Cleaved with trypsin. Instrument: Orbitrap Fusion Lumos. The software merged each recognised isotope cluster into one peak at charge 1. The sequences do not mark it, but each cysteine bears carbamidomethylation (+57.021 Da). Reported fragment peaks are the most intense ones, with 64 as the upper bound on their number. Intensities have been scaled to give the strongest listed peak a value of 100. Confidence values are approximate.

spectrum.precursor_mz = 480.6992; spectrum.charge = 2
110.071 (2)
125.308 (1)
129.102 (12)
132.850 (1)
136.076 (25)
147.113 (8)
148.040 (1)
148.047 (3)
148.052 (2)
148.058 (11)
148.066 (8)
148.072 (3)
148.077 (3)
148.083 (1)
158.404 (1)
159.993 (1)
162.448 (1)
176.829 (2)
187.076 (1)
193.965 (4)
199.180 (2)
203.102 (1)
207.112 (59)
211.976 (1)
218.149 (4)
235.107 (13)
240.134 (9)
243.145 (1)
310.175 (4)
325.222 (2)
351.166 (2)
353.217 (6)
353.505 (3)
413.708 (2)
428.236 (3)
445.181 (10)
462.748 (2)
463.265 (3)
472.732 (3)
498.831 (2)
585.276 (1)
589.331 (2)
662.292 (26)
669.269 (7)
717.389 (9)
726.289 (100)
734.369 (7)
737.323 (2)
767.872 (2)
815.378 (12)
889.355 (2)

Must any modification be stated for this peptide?
Yes. On the peptide: oxidation on M6.

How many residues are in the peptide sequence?
Number of residues: 9.

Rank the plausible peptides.
AYGGSM[+15.9949]CAK 99%

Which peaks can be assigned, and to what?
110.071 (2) ?
125.308 (1) ?
129.102 (12) y(1)-H2O+
132.850 (1) ?
136.076 (25) immonium Y
147.113 (8) y(1)+
148.040 (1) ?
148.047 (3) ?
148.052 (2) ?
148.058 (11) ?
148.066 (8) ?
148.072 (3) ?
148.077 (3) ?
148.083 (1) ?
158.404 (1) ?
159.993 (1) ?
162.448 (1) ?
176.829 (2) ?
187.076 (1) ?
193.965 (4) ?
199.180 (2) ?
203.102 (1) ?
207.112 (59) a(2)+
211.976 (1) ?
218.149 (4) y(2)+
235.107 (13) b(2)+
240.134 (9) ?
243.145 (1) ?
310.175 (4) ?
325.222 (2) ?
351.166 (2) ?
353.217 (6) ?
353.505 (3) ?
413.708 (2) ?
428.236 (3) ?
445.181 (10) y(8)++
462.748 (2) ?
463.265 (3) ?
472.732 (3) ?
498.831 (2) ?
585.276 (1) ?
589.331 (2) ?
662.292 (26) y(7)-CH4SO+
669.269 (7) y(6)+
717.389 (9) ?
726.289 (100) y(7)+
734.369 (7) ?
737.323 (2) ?
767.872 (2) ?
815.378 (12) ?
889.355 (2) y(8)+

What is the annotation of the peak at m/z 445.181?
Assignment for m/z 445.181: y(8)++, i.e. the last 8 residues (YGGSMCAK), charge 2+.